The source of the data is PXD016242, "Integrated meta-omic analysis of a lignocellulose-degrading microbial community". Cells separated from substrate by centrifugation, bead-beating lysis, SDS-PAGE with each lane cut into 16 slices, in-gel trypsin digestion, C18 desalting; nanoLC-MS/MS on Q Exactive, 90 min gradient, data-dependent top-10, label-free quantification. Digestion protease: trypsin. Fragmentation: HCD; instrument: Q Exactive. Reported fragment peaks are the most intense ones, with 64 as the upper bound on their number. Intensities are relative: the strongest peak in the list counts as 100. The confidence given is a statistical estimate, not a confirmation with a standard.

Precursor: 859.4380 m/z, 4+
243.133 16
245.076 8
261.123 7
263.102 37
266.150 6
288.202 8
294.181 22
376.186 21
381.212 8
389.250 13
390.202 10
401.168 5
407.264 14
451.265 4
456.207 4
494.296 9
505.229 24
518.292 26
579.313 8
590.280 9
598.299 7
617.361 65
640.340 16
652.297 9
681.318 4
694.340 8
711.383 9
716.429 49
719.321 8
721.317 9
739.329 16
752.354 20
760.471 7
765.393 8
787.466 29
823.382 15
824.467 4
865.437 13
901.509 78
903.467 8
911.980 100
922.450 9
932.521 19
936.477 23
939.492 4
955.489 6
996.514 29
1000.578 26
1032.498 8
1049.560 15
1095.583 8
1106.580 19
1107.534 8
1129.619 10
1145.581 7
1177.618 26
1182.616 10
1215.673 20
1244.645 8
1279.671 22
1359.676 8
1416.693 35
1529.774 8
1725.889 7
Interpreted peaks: y2 (288.20); y3 (451.27); int(PSVGD) (456.21); int(PTIYD) (590.28); y4 (598.30); y11++ (640.34); b6 (681.32); y5 (711.38); int(PTIYDE) (719.32); b7 (752.35); y6-CH4SO (760.47); y6 (824.47); b8 (865.44); y8-CH4SO (932.52); b9 (936.48); y7 (939.49); y8 (996.51); b10 (1049.56); y9 (1095.58); b11 (1106.58); parent+++ (1145.58); b12 (1177.62); y10 (1182.62); y11-CH4SO (1215.67); y11 (1279.67)
Top hit: DILDSHAIALGAPTIYDEPYPSVGDLLM[Oxidation]YLR (very strong, 99%)
Calculated mass: 3433.7116 Da | Mass error: +3.3 ppm | Explained intensity: 29% | Organism: Methanothermobacter thermautotrophicus | Measured neutral mass: 3433.723 Da | Order not fixed by the main ion series: D1-H6, P13-Y20, L30-R31